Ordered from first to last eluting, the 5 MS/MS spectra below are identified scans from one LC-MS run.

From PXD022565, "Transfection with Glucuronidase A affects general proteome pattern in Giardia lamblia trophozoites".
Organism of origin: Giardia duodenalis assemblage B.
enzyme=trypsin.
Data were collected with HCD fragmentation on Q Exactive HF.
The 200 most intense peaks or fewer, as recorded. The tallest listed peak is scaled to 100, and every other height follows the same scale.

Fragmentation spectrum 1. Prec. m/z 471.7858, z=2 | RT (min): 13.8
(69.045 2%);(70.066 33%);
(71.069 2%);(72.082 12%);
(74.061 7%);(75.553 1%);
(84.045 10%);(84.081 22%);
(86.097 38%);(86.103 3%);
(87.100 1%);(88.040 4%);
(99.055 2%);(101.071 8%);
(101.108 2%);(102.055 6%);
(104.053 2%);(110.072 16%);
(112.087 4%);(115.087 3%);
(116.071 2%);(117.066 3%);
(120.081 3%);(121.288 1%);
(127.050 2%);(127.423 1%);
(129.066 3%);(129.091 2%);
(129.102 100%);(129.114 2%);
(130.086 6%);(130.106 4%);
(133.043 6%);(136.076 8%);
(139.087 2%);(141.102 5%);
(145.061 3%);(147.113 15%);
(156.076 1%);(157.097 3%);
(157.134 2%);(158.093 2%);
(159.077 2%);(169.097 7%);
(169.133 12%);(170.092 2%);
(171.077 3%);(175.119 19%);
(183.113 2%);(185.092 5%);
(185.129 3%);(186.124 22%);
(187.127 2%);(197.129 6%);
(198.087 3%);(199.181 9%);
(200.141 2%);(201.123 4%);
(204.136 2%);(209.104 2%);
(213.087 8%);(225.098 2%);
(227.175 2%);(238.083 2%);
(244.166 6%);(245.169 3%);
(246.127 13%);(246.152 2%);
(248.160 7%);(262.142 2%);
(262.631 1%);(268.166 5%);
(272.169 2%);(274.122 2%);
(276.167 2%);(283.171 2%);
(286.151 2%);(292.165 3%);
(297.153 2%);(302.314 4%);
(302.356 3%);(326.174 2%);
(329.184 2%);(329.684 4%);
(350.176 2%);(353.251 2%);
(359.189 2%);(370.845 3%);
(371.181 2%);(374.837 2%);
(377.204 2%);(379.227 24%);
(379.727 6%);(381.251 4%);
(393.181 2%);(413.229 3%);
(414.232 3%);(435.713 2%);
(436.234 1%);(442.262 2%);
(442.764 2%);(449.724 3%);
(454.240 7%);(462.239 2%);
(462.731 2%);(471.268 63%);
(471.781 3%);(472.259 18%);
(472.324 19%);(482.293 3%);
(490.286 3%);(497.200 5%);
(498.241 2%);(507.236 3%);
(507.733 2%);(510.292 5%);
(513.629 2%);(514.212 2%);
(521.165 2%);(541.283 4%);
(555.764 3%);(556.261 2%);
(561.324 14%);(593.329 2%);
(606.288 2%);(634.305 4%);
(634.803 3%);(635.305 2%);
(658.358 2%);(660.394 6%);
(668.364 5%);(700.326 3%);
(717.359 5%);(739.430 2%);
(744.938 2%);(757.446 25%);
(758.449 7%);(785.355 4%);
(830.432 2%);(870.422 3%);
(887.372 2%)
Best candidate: GKPVALETK
Confidence: high, 99%
Modifications: none
Bonds covered: 7 of 8
Precursor neutral mass: 941.557 Da
Fragment ions: 70.066: imm P | 71.069: imm P 13C | 72.082: imm V | 74.061: imm T | 84.045: imm E-H2O | 84.081: imm K-NH3 | 86.097: imm L/I | 87.100: imm L/I 13C | 101.108: imm K | 102.055: imm E | 129.102: y1-H2O | 130.086: y1-NH3 | 130.106: y1-H2O 13C | 147.113: y1 | 169.097: b2-NH3 | 183.113: b4-NH3²⁺ | 186.124: b2 | 187.127: b2 13C | 248.160: y2 | 268.166: int(PVA) | 359.189: y3-H2O | 377.204: y3 | 379.227: y7²⁺ | 379.727: y7²⁺ 13C | 381.251: int(PVAL) | 471.781: precursor²⁺ | 490.286: y4 | 510.292: int(PVALE) | 561.324: y5 | 660.394: y6 | 739.430: y7-H2O | 757.446: y7 | 758.449: y7 13C

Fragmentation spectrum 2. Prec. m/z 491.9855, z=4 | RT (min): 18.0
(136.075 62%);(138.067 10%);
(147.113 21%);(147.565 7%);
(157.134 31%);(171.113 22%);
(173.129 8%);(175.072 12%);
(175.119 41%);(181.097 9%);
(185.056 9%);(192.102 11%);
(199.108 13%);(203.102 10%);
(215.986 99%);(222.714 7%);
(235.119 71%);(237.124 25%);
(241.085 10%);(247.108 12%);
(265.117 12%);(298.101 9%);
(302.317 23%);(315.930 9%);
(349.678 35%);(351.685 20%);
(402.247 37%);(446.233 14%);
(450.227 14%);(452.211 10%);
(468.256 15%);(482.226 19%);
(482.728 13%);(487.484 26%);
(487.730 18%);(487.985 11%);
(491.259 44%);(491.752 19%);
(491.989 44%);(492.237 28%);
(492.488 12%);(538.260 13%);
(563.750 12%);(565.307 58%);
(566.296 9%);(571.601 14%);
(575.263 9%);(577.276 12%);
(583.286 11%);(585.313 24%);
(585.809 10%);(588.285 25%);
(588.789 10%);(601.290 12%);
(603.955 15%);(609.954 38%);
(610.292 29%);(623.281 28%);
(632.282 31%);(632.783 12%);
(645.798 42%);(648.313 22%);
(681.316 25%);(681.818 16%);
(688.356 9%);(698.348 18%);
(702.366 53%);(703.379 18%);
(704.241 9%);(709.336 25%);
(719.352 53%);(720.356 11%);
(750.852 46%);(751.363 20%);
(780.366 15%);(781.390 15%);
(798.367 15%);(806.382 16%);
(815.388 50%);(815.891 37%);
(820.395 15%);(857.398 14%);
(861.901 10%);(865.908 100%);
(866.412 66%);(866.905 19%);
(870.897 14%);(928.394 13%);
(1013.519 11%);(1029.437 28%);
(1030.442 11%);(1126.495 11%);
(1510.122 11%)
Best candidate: HPTESEDRPVDHYNLR
Confidence: high, 99%
Modifications: none
Bonds covered: 10 of 15
Precursor neutral mass: 1963.913 Da
Fragment ions: 136.075: imm Y | 171.113: int(PT-CO) | 175.119: y1 | 181.097: int(PT-H2O) | 199.108: int(PT) | 235.119: b2 | 351.685: y5²⁺ | 402.247: y3 | 450.227: y7-NH3²⁺ | 468.256: int(DRPV) | 487.484: precursor-H2O⁴⁺ | 487.730: precursor-NH3⁴⁺ | 487.985: precursor-NH3⁴⁺ 13C | 491.989: precursor⁴⁺ | 492.237: precursor⁴⁺ 13C | 492.488: precursor⁴⁺ 13C2 | 565.307: y4 | 585.313: y9²⁺ | 585.809: y9²⁺ 13C | 609.954: y15³⁺ | 610.292: y15³⁺ 13C | 623.281: b11-H2O²⁺ | 632.282: b11²⁺ | 632.783: b11²⁺ 13C | 698.348: y11-H2O²⁺ | 702.366: y5 | 750.852: y12²⁺ | 806.382: y13-H2O²⁺ | 815.388: y13²⁺ | 815.891: y13²⁺ 13C | 857.398: y14-NH3²⁺ | 865.908: y14²⁺ | 866.412: y14²⁺ 13C | 1013.519: y8
Probable co-eluting peptide: YTAAMEAAR (2+, m/z 492.23): 265.117: b2 | 446.233: y4 | 577.276: y5 | 648.313: y6 | 719.352: y7 | 820.395: y8

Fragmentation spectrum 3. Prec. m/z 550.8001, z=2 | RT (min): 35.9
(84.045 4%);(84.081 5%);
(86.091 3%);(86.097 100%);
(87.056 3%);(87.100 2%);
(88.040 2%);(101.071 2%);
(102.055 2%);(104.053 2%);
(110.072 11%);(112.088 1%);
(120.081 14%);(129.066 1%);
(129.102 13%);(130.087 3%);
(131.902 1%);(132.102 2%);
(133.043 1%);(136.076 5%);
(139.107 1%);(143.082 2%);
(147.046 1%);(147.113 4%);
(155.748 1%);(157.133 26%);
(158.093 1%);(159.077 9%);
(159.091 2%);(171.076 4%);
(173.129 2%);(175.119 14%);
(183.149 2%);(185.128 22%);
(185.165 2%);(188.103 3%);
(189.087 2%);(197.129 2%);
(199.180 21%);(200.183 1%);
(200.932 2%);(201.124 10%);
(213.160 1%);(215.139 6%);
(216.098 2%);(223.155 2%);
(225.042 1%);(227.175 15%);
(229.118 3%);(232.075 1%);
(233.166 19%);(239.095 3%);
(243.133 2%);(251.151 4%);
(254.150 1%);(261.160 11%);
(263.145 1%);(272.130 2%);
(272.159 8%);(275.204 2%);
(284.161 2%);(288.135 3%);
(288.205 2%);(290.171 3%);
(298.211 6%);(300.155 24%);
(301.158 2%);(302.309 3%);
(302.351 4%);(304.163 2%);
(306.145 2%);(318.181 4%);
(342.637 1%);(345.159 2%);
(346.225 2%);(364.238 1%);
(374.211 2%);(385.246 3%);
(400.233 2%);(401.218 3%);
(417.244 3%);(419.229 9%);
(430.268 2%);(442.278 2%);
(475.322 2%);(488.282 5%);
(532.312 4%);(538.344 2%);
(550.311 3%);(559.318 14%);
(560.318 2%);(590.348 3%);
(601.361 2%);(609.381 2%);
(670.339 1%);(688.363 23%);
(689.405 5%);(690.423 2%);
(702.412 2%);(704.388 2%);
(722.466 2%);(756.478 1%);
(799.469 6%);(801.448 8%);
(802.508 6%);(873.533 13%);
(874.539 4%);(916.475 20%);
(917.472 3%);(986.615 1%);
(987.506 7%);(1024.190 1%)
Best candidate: LADIEAALER
Confidence: high, 99%
Modifications: none
Bonds covered: 9 of 9
Precursor neutral mass: 1099.586 Da
Fragment ions: 84.045: imm E-H2O | 86.097: imm L/I | 87.100: imm L/I 13C | 88.040: imm D | 102.055: imm E | 112.088: imm R-NH3 | 143.082: int(AA) | 157.133: a2 | 158.093: y1-NH3 | 175.119: y1 | 185.128: b2 | 201.124: int(DI-CO) | 215.139: int(IE-CO) | 229.118: int(DI) | 243.133: int(IE) | 272.159: a3 | 300.155: b3 | 301.158: b3 13C | 304.163: y2 | 417.244: y3 | 488.282: y4 | 559.318: y5 | 560.318: y5 13C | 688.363: y6 | 801.448: y7 | 916.475: y8 | 917.472: y8 13C | 987.506: y9

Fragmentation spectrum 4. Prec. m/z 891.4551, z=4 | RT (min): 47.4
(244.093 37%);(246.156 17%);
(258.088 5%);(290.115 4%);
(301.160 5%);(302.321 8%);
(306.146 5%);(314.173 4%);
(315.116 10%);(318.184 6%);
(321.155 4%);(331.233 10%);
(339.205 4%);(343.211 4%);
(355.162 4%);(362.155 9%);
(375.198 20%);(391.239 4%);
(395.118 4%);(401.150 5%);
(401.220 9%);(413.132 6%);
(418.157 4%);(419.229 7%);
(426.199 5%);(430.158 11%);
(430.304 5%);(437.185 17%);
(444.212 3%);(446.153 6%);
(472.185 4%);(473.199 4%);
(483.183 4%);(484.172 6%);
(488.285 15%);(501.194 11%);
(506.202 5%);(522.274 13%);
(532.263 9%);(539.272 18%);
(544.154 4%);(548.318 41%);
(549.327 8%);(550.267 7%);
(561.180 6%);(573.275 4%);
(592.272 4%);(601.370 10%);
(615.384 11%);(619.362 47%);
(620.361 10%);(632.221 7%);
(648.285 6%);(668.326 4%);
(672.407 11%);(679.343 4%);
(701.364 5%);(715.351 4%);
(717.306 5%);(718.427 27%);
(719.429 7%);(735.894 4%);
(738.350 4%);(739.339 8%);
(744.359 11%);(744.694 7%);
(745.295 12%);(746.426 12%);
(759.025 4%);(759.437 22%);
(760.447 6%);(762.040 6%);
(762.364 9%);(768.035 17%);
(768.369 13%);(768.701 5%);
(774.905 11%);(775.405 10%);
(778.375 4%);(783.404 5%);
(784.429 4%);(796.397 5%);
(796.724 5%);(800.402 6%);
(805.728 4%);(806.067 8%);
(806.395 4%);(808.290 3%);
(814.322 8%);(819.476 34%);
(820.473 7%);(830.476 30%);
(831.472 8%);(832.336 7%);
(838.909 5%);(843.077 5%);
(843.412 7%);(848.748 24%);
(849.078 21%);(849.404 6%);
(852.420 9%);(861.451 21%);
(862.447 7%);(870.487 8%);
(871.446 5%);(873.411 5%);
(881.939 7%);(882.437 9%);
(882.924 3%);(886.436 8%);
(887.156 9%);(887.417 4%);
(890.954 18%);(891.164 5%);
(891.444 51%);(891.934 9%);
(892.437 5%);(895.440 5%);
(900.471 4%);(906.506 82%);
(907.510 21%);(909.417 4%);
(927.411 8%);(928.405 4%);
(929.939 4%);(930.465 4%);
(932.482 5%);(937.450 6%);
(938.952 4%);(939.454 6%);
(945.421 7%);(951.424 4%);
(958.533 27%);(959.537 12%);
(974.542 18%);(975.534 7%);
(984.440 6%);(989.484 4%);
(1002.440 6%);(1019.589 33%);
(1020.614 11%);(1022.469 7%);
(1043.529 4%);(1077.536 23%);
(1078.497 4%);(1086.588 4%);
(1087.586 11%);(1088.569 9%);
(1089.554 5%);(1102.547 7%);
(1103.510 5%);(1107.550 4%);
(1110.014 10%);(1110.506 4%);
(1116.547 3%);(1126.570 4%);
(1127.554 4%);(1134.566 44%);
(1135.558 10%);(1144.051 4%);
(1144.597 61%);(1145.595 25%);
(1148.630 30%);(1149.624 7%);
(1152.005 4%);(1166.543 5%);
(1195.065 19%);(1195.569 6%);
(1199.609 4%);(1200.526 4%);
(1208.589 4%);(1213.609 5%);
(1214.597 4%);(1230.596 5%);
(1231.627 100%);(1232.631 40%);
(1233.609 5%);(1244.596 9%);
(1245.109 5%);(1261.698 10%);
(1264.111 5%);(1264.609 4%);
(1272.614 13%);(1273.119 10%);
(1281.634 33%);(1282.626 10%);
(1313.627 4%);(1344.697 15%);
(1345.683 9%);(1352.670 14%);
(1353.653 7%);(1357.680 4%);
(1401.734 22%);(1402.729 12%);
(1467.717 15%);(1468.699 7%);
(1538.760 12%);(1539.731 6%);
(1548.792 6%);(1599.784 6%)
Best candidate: C[Carbamidomethyl]PGMDAISIGPTIKNPHSPQEALEISTVAPIYR
Confidence: high, 99%
Modifications: carbamidomethylation on C1
Bonds covered: 23 of 32
Precursor neutral mass: 3561.791 Da
Fragment ions: 258.088: b2 | 314.173: int(EAL) | 315.116: b3 | 321.155: y2-NH3 | 355.162: int(PQE) | 401.150: int(PGMD) | 418.157: a4 | 426.199: int(PQEA) | 446.153: b4 | 472.185: int(PGMDA) | 548.318: y4 | 549.327: y4 13C | 561.180: b5 | 619.362: y5 | 620.361: y5 13C | 632.221: b6 | 668.326: int(PQEALE) | 717.306: a7 | 718.427: y6 | 719.429: y6 13C | 744.359: b21³⁺ | 744.694: b21³⁺ 13C | 745.295: b7 | 768.035: b22³⁺ | 768.369: b22³⁺ 13C | 768.701: b22³⁺ 13C2 | 778.375: b15²⁺ | 805.728: b23³⁺ | 806.067: b23³⁺ 13C | 806.395: b23³⁺ 13C2 | 814.322: b8-H2O | 819.476: y7 | 820.473: y7 13C | 832.336: b8 | 848.748: b24³⁺ | 849.078: b24³⁺ 13C | 886.436: b25³⁺ | 895.440: b17²⁺ | 906.506: y8 | 907.510: y8 13C | 927.411: b9-H2O | 929.939: b18-H2O²⁺ | 938.952: b18²⁺ | 939.454: b18²⁺ 13C | 945.421: b9 | 984.440: b10-H2O | 1002.440: b10 | 1019.589: y9 | 1148.630: y10 | 1149.624: y10 13C | 1200.526: b12 | 1261.698: y11 | 1264.111: b24-NH3²⁺ | 1264.609: b24-NH3²⁺ 13C | 1272.614: b24²⁺ | 1273.119: b24²⁺ 13C | 1313.627: b13 | 1538.760: b15-NH3

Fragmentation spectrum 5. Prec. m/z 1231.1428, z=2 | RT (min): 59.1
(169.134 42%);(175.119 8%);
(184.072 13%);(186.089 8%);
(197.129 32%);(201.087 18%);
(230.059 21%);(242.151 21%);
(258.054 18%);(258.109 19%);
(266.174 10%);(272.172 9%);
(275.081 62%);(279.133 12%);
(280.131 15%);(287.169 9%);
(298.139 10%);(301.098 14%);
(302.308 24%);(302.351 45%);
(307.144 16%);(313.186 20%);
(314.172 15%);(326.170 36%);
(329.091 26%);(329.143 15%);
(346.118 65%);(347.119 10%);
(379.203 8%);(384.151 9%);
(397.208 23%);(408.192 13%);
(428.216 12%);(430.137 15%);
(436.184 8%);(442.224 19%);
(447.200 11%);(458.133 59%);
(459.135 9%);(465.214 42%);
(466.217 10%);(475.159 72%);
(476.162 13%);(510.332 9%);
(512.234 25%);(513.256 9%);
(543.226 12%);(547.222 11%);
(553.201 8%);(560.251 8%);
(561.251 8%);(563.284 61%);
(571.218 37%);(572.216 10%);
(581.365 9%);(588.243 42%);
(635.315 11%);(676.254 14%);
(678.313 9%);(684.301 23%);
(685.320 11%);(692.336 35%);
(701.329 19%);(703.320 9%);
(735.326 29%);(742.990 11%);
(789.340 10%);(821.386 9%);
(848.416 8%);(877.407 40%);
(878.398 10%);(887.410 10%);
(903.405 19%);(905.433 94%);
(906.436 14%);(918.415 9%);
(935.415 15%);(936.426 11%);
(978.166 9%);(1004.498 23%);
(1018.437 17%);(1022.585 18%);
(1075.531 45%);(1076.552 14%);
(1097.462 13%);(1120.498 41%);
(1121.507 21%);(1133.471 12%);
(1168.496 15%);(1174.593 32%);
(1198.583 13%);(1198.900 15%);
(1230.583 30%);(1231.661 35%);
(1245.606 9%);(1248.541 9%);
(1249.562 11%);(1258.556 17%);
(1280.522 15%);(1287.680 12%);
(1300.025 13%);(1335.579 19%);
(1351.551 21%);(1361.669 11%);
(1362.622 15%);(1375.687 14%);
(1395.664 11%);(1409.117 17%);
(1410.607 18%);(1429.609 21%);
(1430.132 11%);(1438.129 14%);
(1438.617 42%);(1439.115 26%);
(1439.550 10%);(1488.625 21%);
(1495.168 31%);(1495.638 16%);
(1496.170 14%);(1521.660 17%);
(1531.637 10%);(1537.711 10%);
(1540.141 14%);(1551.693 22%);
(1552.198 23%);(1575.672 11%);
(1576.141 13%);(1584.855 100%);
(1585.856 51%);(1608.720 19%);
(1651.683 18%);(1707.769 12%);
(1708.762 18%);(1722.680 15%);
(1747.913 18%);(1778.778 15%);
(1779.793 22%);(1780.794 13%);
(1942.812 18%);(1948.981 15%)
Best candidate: ALQEASNYPLSIVAVGLGDGPFDK
Confidence: fairly high, 90%
Modifications: none
Bonds covered: 14 of 23
Precursor neutral mass: 2460.271 Da
Fragment ions: 313.186: b3 | 329.143: int(QEA) | 442.224: b4 | 513.256: b5 | 563.284: y5 | 581.365: int(PLSIVA) | 678.313: y6 | 735.326: y7 | 848.416: y8 | 877.407: b8 | 887.410: y9-H2O | 905.433: y9 | 906.436: y9 13C | 1004.498: y10 | 1075.531: y11 | 1174.593: b11 | 1287.680: b12 | 1584.855: y16 | 1585.856: y16 13C | 1747.913: y17 | 1948.981: y19